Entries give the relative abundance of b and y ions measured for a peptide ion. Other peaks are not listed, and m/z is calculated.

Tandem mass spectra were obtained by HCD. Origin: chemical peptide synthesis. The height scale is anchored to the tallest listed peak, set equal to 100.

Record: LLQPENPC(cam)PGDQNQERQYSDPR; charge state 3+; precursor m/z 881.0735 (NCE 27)
175.119	1	y1
227.175	12	b2
272.172	100	y2
355.234	19	b3
581.329	2	b5
695.372	4	b6
710.832	2	y11^2
845.382	9	y14^2
925.398	2	y15^2
952.456	1	b8
973.924	26	y16^2
1030.946	6	y17^2
1095.467	2	y18^2
1143.993	65	y19^2
1185.524	6	b20^2
1208.023	3	y20^2
1420.656	1	y11

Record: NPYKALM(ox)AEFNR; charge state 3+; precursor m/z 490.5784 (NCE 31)
175.119	15	y1
212.103	4	b2
218.619	3	y3^2
283.140	1	y4^2
289.162	13	y2
318.659	3	y5^2
375.166	2	b3
392.176	8	y6^2
417.713	1	b7^2
436.230	91	y3
448.718	5	y7^2
453.231	23	b8^2
548.284	35	y9^2
565.273	50	y4
574.298	2	b5
629.816	38	y10^2
636.310	100	y5
678.342	17	y11^2
783.345	13	y6
834.418	1	b7
896.429	6	y7
905.455	2	b8
967.467	13	y8
1095.562	2	y9

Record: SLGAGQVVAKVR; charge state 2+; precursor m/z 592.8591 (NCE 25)
175.119	8	y1
201.123	16	b2
258.145	16	b3
274.187	6	y2
329.182	9	b4
386.203	3	b5
400.261	2	y7^2
402.282	5	y3
428.772	14	y8^2
464.290	14	y9^2
473.319	17	y4
492.801	100	y10^2
514.262	5	b6
549.343	10	y11^2
572.388	30	y5
613.330	8	b7
671.456	23	y6
712.399	3	b8
783.436	2	b9
799.515	11	y7
856.536	33	y8
911.531	1	b10
927.573	5	y9
984.595	35	y10
1010.599	6	b11

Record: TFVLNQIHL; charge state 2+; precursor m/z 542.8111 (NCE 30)
132.102	13	y1
249.123	100	b2
269.161	40	y2
348.192	25	b3
382.245	10	y3
418.753	5	y7^2
461.276	2	b4
492.287	4	y8^2
510.303	5	y4
624.346	40	y5
737.430	61	y6
836.499	74	y7
983.567	3	y8

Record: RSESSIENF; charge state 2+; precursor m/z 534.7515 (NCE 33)
166.086	40	y1
280.129	18	y2
373.183	4	b3
460.215	5	b4
547.247	72	b5
660.331	79	b6
789.374	100	b7
903.417	37	b8

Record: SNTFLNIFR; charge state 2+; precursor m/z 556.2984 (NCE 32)
175.119	29	y1
202.082	62	b2
303.130	27	b3
322.187	47	y2
435.271	37	y3
549.314	96	y4
662.398	100	y5
809.467	94	y6
910.515	79	y7

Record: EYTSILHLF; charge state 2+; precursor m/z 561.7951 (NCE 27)
166.086	18	y1
279.170	14	y2
293.113	30	b2
394.161	4	b3
415.742	16	y7^2
416.229	63	y3
497.274	3	y8^2
529.313	93	y4
642.397	57	y5
729.429	95	y6
830.477	100	y7
844.420	4	b7
957.504	3	b8
993.540	4	y8

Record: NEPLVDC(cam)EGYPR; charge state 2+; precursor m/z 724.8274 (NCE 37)
175.119	10	y1
244.093	23	b2
272.172	32	y2
341.146	17	b3
435.235	6	y3
454.230	2	b4
492.257	44	y4
603.285	10	y10^2
621.299	14	y5
781.330	77	y6
896.357	96	y7
995.425	100	y8
1108.509	39	y9
1205.562	66	y10

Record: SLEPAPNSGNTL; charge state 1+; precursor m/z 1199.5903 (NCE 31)
201.123	5	b2
330.166	4	b3
427.219	3	b4
491.246	4	y5
498.256	3	b5
605.289	2	y6
702.342	100	y7
773.379	6	y8
796.384	3	b8
853.405	10	b9
870.432	45	y9
999.474	5	y10